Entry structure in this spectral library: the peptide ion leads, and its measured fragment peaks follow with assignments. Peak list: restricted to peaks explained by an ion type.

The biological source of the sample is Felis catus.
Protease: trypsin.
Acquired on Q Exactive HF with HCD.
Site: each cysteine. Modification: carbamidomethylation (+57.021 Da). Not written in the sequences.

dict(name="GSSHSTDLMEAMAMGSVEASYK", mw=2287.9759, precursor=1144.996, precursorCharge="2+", peaks=[(197.104, 0.22, "int SH-CO"), (225.099, 0.61, "int SH"), (310.177, 0.67, "y(2)"), (341.157, 0.85, "a(4)"), (351.141, 0.31, "b(4)-H2O"), (369.151, 0.67, "b(4)"), (397.210, 0.82, "y(3)"), (428.190, 0.35, "a(5)"), (438.172, 0.22, "b(5)-H2O"), (441.173, 0.23, "int HSTD"), (456.182, 0.68, "b(5)"), (468.246, 0.93, "y(4)"), (539.224, 0.30, "b(6)-H2O"), (557.234, 0.24, "b(6)"), (579.284, 0.23, "y(5)-H2O"), (597.291, 0.84, "y(5)"), (654.245, 0.32, "b(7)-H2O"), (672.260, 1.00, "b(7)"), (696.361, 0.31, "y(6)"), (767.338, 0.26, "b(8)-H2O"), (783.391, 0.23, "y(7)"), (785.344, 0.65, "b(8)"), (840.409, 0.86, "y(8)"), (916.381, 0.44, "b(9)"), (971.453, 0.56, "y(9)"), (1042.490, 0.61, "y(10)"), (1045.429, 0.51, "b(10)"), (1116.462, 0.56, "b(11)"), (1173.534, 0.39, "y(11)"), (1244.566, 0.46, "y(12)"), (1247.510, 0.34, "b(12)"), (1318.540, 0.39, "b(13)"), (1373.608, 0.39, "y(13)"), (1504.654, 0.45, "y(14)"), (1617.728, 0.22, "y(15)"), (1920.829, 0.23, "y(18)")])
How sure: 99%